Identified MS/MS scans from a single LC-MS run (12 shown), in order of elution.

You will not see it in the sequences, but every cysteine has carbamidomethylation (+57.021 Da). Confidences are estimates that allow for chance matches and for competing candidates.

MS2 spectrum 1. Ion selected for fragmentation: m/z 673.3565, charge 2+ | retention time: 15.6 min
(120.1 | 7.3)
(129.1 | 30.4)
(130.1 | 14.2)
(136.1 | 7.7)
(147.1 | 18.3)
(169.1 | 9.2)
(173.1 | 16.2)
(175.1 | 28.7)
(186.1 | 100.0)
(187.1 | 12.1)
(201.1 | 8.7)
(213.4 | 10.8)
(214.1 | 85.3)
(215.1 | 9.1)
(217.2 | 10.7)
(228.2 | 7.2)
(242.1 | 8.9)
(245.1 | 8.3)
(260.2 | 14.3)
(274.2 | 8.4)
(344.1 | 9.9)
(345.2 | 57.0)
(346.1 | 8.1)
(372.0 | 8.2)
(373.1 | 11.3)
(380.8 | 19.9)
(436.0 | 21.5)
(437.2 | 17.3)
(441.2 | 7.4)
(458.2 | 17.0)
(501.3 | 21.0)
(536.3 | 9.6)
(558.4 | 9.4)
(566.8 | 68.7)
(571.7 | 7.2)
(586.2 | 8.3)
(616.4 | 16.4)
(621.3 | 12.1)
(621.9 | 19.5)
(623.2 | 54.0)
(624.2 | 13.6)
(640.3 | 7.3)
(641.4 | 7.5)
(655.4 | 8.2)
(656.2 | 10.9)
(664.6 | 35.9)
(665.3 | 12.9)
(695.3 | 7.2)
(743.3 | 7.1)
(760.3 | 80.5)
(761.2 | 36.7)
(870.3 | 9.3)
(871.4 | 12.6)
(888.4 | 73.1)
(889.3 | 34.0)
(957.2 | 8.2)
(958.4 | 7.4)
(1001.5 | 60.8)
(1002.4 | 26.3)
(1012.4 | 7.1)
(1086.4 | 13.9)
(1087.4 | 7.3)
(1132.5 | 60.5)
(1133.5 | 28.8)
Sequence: NVMLQHSVYVR
Reliability: very high
Elemental formula: C59H96N18O16S; Share of listed intensity explained: 73%; Precursor neutral mass: 1344.698 Da
Explained peaks:
ion	m/z
Imm-Y	136.1
y1	175.1
a2	186.1
b2	214.1
y2	274.2
b3	345.2
y6++	380.8
y3	437.2
b4-NH3	441.2
b4	458.2
y8++	501.3
y4	536.3
y9++	566.8
b5	586.2
y10++	616.4
y5	623.2
y5 isotope	624.2
p-H2O++	664.6
a6	695.3
y6-NH3	743.3
y6	760.3
y6 isotope	761.2
y7-H2O	870.3
y7-NH3	871.4
y7	888.4
y7 isotope	889.3
y8	1001.5
y8 isotope	1002.4
y9	1132.5
y9 isotope	1133.5

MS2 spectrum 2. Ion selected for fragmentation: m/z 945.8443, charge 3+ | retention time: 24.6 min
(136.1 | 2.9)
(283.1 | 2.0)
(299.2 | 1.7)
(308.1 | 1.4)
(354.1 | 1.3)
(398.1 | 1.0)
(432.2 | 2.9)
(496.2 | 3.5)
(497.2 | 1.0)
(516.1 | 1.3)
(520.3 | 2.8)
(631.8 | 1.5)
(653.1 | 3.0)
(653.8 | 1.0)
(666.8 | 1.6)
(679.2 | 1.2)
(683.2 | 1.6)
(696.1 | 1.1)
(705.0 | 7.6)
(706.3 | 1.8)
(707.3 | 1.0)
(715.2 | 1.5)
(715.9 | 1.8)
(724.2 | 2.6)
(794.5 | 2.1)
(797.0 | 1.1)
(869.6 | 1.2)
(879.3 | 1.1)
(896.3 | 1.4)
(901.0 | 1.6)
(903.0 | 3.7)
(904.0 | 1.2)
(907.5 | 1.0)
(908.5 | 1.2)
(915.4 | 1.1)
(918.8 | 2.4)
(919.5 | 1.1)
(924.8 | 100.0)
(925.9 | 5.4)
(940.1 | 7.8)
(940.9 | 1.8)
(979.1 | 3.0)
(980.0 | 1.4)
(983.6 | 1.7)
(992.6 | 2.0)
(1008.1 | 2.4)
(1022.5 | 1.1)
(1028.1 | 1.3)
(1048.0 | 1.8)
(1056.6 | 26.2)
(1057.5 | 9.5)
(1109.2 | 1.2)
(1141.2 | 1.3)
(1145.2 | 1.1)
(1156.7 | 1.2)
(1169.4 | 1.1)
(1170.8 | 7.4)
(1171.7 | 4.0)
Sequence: APNAIALLDRPVVTRPEAQVIDM(ox)SSR
Reliability: high
Elemental formula: C121H207N37O39S; Share of listed intensity explained: 26%; Precursor neutral mass: 2834.511 Da
Explained peaks:
ion	m/z
y4	496.2
y4 isotope	497.2
b6-H2O	520.3
y17+++	653.1
b20+++	705.0
y6	724.2
p-H2O+++	940.1
y17++	979.1
b20++	1056.6
b22++	1170.8

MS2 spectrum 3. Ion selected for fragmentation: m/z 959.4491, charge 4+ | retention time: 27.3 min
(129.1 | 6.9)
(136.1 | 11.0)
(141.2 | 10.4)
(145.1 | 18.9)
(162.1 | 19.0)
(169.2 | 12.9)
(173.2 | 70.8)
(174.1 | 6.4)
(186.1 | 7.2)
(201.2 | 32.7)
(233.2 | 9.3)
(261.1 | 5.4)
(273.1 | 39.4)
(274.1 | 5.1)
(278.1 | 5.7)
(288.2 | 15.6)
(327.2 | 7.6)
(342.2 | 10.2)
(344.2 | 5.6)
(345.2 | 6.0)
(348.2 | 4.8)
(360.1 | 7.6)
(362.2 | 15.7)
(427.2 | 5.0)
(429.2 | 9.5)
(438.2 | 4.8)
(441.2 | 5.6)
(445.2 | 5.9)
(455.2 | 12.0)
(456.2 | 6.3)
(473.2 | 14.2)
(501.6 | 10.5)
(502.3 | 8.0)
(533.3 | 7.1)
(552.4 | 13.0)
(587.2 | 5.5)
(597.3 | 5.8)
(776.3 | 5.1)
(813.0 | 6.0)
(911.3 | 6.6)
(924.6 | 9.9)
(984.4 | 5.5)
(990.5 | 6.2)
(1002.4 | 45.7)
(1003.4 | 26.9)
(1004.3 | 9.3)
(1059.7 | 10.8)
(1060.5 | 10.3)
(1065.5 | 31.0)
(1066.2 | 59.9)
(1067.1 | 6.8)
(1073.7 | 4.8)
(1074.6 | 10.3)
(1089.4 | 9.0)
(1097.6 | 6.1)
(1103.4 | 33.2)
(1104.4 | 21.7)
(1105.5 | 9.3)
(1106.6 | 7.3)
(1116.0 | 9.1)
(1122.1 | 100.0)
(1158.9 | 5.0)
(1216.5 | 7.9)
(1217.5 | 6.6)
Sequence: SISGQPAPYSVCTYLKDDEVYNMITPEQDEKEK
Reliability: high
Elemental formula: C166H256N40O60S2; Share of listed intensity explained: 44%; Precursor neutral mass: 3833.767 Da
Explained peaks:
ion	m/z
y1-H2O	129.1
Imm-Y	136.1
a2	173.2
b2	201.2
b3	288.2
b4-H2O	327.2
b4	345.2
a5	445.2
b5-H2O	455.2
b5	473.2
y8++	501.6
y4	533.3
y9++ or b6-H2O	552.4
y6	776.3
y8	1002.4
y8 isotope	1003.4
y26+++	1065.5
y27+++	1089.4
y9	1103.4
y9 isotope	1104.4
y10	1216.5
y10 isotope	1217.5

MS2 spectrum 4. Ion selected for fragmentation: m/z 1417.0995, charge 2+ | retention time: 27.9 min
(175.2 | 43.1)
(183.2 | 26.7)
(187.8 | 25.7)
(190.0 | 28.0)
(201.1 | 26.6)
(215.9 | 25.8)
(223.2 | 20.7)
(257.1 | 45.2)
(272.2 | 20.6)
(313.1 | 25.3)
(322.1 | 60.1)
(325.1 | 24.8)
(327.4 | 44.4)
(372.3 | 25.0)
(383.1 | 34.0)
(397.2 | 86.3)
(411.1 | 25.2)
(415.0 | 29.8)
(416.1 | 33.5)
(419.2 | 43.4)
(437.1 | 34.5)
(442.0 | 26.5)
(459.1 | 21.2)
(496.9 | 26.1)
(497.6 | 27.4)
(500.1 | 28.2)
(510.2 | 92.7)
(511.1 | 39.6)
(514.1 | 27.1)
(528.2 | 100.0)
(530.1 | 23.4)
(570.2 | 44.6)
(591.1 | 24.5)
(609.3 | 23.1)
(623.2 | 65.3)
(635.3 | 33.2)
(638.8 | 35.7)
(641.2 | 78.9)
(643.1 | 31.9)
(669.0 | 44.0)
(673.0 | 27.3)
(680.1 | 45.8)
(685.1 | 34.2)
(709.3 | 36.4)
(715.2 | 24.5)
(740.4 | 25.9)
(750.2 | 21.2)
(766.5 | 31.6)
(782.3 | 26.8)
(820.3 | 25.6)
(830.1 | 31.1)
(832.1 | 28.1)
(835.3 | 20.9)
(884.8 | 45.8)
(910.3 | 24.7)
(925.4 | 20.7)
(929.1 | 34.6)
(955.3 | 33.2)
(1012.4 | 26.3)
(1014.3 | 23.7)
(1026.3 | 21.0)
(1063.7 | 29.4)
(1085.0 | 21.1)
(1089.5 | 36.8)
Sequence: LSQQALIDCSWAYGNNGCDGGEDFR
Reliability: high
Elemental formula: C118H173N35O43S2; Share of listed intensity explained: 32%; Precursor neutral mass: 2832.184 Da
Explained peaks:
ion	m/z
y1	175.2
b2	201.1
y2	322.1
y3	437.1
a5	500.1
b5-H2O	510.2
b5-H2O isotope	511.1
b5	528.2
y5	623.2
b6	641.2
y6	680.1
y14++	766.5
y8	955.3
b9-NH3	1012.4

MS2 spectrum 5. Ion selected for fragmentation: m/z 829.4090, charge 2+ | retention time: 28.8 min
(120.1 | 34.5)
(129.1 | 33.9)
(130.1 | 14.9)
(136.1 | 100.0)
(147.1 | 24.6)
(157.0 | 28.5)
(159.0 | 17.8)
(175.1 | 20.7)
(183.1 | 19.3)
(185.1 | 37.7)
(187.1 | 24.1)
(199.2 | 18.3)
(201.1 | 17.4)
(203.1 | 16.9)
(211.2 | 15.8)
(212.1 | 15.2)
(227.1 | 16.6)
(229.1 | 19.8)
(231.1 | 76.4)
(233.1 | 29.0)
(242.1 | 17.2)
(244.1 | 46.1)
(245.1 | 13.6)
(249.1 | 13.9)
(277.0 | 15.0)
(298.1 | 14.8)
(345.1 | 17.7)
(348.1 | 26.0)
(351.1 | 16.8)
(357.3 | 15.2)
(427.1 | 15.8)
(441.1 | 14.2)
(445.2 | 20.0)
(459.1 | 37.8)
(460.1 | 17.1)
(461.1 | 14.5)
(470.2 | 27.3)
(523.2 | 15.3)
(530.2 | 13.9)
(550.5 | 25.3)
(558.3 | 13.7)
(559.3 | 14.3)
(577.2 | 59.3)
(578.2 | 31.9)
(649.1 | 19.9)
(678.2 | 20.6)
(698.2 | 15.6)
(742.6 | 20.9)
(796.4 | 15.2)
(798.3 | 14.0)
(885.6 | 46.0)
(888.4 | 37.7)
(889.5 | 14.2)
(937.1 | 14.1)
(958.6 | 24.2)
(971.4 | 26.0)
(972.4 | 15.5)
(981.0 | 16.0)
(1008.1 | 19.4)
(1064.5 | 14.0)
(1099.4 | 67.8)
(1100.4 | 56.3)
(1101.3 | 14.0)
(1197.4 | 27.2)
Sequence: ALYLGDNDFEYIPK
Reliability: very high
Elemental formula: C78H112N16O24; Share of listed intensity explained: 25%; Precursor neutral mass: 1656.803 Da
Explained peaks:
ion	m/z
Imm-F	120.1
y1-H2O	129.1
Imm-Y	136.1
y1	147.1
a2	157.0
b2	185.1
y2-NH3	227.1
y2	244.1
b3	348.1
y3	357.3
y6	796.4
y10	1197.4

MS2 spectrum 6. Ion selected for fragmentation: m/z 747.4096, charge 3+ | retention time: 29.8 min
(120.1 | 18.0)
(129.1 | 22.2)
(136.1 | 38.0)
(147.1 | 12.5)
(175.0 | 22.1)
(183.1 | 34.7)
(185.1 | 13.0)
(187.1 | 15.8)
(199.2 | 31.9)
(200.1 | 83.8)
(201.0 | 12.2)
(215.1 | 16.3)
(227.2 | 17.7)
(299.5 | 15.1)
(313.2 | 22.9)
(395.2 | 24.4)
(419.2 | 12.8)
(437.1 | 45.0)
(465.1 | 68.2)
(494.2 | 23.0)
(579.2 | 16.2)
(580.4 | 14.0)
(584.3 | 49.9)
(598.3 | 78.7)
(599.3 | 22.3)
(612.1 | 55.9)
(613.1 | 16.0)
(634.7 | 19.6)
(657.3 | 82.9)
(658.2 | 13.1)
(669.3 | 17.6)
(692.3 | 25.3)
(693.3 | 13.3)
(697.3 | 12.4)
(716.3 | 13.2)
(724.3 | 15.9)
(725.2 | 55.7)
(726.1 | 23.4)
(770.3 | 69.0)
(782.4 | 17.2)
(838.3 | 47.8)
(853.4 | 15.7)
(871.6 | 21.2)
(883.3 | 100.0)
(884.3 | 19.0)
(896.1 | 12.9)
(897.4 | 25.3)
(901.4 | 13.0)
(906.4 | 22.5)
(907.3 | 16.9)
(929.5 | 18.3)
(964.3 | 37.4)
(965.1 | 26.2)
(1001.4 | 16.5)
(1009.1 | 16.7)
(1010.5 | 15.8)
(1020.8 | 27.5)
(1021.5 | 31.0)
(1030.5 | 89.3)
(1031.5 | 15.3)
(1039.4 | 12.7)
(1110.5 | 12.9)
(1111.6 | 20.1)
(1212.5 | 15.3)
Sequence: AQLADTSDILTTLDLAPPTKR
Reliability: very high
Elemental formula: C97H166N26O34; Share of listed intensity explained: 25%; Precursor neutral mass: 2239.207 Da
Explained peaks:
ion	m/z
y1	175.0
b2-NH3	183.1
b2	200.1
b3	313.2
y5	598.3
y5 isotope	599.3
y6 or b7-H2O	669.3
y7	782.4
y16++	871.6
y8 or b9-H2O	897.4
y18++	964.3
y9	1010.5
y19++	1021.5
y10	1111.6
y11 or b12-H2O	1212.5

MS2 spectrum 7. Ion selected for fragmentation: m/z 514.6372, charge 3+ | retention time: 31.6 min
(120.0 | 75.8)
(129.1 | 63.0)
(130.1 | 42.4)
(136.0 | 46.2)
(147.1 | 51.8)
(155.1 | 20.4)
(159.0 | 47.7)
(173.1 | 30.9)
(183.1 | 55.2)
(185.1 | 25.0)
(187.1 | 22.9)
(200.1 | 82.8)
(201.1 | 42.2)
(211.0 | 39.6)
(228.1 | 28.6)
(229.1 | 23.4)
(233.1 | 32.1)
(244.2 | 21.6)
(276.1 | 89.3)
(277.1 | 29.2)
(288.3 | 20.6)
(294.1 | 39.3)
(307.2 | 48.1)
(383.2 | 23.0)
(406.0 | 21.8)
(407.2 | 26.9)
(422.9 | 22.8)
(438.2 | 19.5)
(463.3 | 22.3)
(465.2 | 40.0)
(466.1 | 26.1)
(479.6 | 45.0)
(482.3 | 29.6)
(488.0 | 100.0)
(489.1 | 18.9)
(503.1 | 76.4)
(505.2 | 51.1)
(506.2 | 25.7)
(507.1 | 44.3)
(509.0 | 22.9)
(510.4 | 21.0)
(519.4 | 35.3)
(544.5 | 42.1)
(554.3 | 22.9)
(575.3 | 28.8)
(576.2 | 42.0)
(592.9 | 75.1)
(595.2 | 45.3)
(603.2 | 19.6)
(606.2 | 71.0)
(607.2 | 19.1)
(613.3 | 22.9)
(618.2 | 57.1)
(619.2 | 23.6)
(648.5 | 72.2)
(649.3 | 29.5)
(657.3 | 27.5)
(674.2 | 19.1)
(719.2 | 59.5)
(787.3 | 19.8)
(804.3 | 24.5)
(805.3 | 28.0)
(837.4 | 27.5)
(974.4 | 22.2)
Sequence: IGIETVPLLVTVCK
Reliability: very high
Elemental formula: C70H124N16O20S; Share of listed intensity explained: 20%; Precursor neutral mass: 1540.890 Da
Explained peaks:
ion	m/z
y1-H2O	129.1
y1	147.1
y2	307.2
y3	406.0
y8++	465.2
y4	507.1
y5	606.2
y5 isotope	607.2
b6	613.3
b12++	618.2
y6	719.2

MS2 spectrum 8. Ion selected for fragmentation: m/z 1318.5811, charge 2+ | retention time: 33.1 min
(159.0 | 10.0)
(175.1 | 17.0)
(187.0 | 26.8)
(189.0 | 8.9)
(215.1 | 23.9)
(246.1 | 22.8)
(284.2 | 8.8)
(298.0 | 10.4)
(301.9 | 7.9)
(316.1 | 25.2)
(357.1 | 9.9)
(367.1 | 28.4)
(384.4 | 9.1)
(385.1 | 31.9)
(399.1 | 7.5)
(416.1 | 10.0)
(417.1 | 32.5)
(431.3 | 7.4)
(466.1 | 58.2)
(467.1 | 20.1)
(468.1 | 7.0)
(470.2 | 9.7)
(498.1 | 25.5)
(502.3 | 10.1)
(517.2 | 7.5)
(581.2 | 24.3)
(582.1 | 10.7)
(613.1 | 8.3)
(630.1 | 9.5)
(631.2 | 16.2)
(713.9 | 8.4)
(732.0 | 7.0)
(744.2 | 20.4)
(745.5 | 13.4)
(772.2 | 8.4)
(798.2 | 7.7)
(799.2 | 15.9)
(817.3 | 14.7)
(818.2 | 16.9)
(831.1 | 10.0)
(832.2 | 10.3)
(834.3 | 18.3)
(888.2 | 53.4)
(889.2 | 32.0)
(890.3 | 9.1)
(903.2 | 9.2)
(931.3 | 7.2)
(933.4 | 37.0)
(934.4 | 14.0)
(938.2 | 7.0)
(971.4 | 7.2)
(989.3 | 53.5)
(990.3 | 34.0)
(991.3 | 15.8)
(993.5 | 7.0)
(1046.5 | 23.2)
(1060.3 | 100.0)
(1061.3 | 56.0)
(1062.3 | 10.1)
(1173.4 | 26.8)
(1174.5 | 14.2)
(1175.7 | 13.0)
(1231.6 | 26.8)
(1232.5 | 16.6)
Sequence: DVTSLDWNCDGSLLATGSYDGYAR
Reliability: very high
Elemental formula: C112H166N30O42S; Share of listed intensity explained: 64%; Precursor neutral mass: 2635.148 Da
Explained peaks:
ion	m/z
Imm-W	159.0
y1	175.1
a2	187.0
b2	215.1
y2	246.1
b3-H2O	298.0
b3	316.1
b4-H2O	385.1
y4	466.1
y4 isotope	467.1
b5-H2O	498.1
y5	581.2
y5 isotope	582.1
b6-H2O	613.1
b6	631.2
y6	744.2
b7-H2O	799.2
b7	817.3
y7	831.1
y8	888.2
y8 isotope	889.2
a8	903.2
b8	931.3
y9-H2O	971.4
y9	989.3
y9 isotope	990.3
y10	1060.3
y10 isotope	1061.3
y11	1173.4
y11 isotope	1174.5

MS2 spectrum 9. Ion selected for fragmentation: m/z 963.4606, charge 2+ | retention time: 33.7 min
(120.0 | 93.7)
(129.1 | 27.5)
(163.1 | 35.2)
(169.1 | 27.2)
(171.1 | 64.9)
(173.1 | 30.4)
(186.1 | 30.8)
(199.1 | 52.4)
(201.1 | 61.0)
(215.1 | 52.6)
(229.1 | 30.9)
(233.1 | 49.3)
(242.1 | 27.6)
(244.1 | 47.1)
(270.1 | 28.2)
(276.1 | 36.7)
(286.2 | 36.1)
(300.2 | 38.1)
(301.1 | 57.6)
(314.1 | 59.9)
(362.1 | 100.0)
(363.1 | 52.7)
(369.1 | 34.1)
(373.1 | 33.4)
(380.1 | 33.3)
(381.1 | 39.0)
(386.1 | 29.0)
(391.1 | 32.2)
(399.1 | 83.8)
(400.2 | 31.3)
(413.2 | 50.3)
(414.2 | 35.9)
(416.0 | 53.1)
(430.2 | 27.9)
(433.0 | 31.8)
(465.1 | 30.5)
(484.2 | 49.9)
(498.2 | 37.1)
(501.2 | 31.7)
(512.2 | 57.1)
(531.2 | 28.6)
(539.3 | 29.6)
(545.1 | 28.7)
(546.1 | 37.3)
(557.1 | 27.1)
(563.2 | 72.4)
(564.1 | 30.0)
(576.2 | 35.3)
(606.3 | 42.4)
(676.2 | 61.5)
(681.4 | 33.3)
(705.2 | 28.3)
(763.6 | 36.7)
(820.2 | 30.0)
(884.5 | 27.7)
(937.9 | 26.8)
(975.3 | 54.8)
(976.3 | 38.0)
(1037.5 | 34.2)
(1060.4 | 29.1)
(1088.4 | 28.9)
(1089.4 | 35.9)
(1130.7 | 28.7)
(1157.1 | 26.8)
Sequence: VVAELYDQGIFDQGDLSG
Reliability: very high
Elemental formula: C85H128N20O31; Share of listed intensity explained: 32%; Precursor neutral mass: 1924.907 Da
Explained peaks:
ion	m/z
Imm-F	120.0
y2	163.1
a2	171.1
b2	199.1
a3	242.1
b3	270.1
y3	276.1
b4-H2O	381.1
y4	391.1
b4	399.1
b4 isotope	400.2
y5-H2O	430.2
b5	512.2
y6	576.2
y8-H2O	820.2
b9	975.3
b9 isotope	976.3
a10	1060.4
b10	1088.4

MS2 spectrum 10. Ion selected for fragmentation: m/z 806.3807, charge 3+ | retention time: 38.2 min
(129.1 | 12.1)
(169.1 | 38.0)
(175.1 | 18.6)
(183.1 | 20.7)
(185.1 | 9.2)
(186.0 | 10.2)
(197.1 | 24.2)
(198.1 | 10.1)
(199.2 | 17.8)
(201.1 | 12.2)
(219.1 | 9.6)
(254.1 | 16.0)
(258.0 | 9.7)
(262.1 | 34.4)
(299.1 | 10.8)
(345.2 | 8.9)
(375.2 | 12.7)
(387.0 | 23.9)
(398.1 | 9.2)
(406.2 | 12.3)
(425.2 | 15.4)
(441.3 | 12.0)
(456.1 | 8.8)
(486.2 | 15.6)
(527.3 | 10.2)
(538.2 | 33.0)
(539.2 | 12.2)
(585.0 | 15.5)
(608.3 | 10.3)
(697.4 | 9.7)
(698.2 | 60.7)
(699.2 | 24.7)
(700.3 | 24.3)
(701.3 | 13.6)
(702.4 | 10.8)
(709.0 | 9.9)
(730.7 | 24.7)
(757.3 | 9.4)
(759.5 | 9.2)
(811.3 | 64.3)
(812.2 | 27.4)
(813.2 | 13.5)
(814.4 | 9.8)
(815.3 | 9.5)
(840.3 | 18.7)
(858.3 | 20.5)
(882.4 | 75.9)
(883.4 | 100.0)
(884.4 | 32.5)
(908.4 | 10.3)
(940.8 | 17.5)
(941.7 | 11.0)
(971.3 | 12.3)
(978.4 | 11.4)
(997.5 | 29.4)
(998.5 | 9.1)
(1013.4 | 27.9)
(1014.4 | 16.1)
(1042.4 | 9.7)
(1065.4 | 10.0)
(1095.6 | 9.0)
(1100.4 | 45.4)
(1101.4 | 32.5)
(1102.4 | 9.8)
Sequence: LSAPCESLLAGSMSMALCYISR
Reliability: very high
Elemental formula: C101H169N27O33S4; Share of listed intensity explained: 47%; Precursor neutral mass: 2416.120 Da
Explained peaks:
ion	m/z
y1	175.1
b2	201.1
b3-H2O	254.1
y2	262.1
y3	375.2
y6++	406.2
y4	538.2
y4 isotope	539.2
y5	698.2
y5 isotope	699.2
y6	811.3
y6 isotope	812.2
b8-H2O	840.3
b8	858.3
y7	882.4
b18++	940.8
b9	971.3
y8	1013.4
y8 isotope	1014.4
b10	1042.4
y9	1100.4
y9 isotope	1101.4

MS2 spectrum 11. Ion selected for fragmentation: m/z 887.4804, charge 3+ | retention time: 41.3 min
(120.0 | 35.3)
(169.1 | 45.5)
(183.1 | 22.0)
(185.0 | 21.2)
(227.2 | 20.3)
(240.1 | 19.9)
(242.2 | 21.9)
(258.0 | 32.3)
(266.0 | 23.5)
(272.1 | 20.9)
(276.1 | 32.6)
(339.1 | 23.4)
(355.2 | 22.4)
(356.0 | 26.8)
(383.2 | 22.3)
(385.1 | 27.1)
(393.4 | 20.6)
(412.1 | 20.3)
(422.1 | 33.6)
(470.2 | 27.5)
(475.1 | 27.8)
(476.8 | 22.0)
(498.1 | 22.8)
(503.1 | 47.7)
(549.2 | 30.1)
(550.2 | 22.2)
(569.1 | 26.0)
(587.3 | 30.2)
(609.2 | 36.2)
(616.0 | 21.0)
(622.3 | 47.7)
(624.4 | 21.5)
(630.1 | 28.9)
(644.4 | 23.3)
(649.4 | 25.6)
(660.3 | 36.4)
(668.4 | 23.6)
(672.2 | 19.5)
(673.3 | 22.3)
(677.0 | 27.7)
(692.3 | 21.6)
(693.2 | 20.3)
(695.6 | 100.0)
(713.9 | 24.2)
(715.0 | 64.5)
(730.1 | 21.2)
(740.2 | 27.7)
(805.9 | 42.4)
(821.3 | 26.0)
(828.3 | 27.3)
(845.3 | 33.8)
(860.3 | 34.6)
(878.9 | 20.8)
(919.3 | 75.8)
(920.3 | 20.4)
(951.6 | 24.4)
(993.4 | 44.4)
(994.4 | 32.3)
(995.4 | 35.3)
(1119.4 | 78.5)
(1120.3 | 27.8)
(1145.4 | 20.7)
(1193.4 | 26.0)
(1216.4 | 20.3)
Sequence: VASVMVDKESIGVLISLIEQCIEK
Reliability: high
Elemental formula: C116H202N28O38S2; Share of listed intensity explained: 34%; Precursor neutral mass: 2659.419 Da
Explained peaks:
ion	m/z
b3-H2O	240.1
b3	258.0
y2	276.1
y5++ or b4-H2O	339.1
b5-H2O	470.2
y4	549.2
b6	587.3
b12++	609.2
b13-H2O++	649.4
y11++	673.3
y18+++	692.3
y12-H2O++	713.9
b14++	715.0
b16-H2O++	805.9
y7	919.3
y7 isotope	920.3
y9	1119.4
y9 isotope	1120.3
b12	1216.4

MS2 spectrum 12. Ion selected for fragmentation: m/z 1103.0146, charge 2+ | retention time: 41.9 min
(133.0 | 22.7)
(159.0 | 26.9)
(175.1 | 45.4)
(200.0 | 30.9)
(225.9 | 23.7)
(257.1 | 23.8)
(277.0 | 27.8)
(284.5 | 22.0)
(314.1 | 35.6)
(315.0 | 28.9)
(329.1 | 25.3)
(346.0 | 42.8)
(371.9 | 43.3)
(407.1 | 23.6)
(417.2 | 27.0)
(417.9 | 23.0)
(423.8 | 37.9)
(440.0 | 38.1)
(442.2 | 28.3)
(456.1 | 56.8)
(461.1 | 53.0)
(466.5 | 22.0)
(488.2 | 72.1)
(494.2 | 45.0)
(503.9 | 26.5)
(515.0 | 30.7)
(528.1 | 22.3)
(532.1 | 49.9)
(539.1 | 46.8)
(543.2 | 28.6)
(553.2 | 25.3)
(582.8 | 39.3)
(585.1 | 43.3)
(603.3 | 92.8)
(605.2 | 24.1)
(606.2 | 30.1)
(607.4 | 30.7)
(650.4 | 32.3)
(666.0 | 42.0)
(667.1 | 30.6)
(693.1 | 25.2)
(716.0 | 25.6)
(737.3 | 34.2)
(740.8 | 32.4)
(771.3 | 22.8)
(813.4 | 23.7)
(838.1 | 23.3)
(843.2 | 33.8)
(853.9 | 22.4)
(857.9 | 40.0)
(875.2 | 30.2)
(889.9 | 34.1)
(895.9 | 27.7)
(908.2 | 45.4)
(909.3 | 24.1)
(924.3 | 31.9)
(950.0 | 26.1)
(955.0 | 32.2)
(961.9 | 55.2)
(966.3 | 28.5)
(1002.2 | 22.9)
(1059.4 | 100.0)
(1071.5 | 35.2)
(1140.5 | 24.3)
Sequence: DCGGAAAILGTFYAAVQCGFR
Reliability: high
Elemental formula: C96H145N27O29S2; Share of listed intensity explained: 20%; Precursor neutral mass: 2204.015 Da
Explained peaks:
ion	m/z
y1	175.1
b5	461.1
b6	532.1
y4	539.1
b7-H2O	585.1
b7	603.3
y8	908.2
y8 isotope	909.3
y9	1071.5

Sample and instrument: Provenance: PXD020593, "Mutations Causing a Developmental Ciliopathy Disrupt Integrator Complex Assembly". Species in the dataset: Drosophila melanogaster and Homo sapiens. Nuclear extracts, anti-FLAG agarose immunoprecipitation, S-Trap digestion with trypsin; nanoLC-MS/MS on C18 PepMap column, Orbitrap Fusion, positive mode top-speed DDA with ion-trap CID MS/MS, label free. Experimental condition: strain: S2. The digesting enzyme was trypsin. Spectra from Orbitrap Fusion. Fragment masses are of low resolution, good to about 0.5 m/z.